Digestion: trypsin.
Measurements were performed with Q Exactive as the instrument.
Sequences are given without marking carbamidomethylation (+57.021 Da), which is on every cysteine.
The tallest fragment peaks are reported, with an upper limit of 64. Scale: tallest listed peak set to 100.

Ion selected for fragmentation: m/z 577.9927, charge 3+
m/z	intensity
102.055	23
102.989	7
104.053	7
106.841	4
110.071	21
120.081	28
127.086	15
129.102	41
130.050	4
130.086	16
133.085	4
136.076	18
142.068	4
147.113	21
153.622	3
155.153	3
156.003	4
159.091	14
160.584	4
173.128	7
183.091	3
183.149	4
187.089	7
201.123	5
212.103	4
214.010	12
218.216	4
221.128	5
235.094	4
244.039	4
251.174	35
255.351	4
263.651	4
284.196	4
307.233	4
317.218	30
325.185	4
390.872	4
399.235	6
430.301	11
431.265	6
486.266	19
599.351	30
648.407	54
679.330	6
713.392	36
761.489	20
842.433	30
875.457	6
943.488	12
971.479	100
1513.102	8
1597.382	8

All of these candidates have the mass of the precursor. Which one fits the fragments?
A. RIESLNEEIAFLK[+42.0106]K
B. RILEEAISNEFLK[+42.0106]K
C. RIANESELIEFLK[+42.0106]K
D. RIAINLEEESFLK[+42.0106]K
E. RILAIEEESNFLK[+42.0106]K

A
Count of matched b and y ions: 11 for A, 3 for B, 3 for C, 3 for D and 3 for E.

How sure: high
Fragment annotation: 971.479 -> b(8); 648.407 -> y(5); 129.102 -> y(1)-H2O; 713.392 -> b(6); 599.351 -> b(5); 317.218 -> y(2); 842.433 -> b(7); 120.081 -> imm F; 102.055 -> imm E; 147.113 -> y(1); 761.489 -> y(6); 486.266 -> b(4); 130.086 -> y(1)-NH3; 127.086 -> b(2)-NH3++; 943.488 -> a(8); 430.301 -> y(3); 173.128 -> internal-SL-CO; 431.265 -> internal-FLK[+42.0106]; 399.235 -> b(3); 201.123 -> internal-SL; 284.196 -> internal-LK[+42.0106]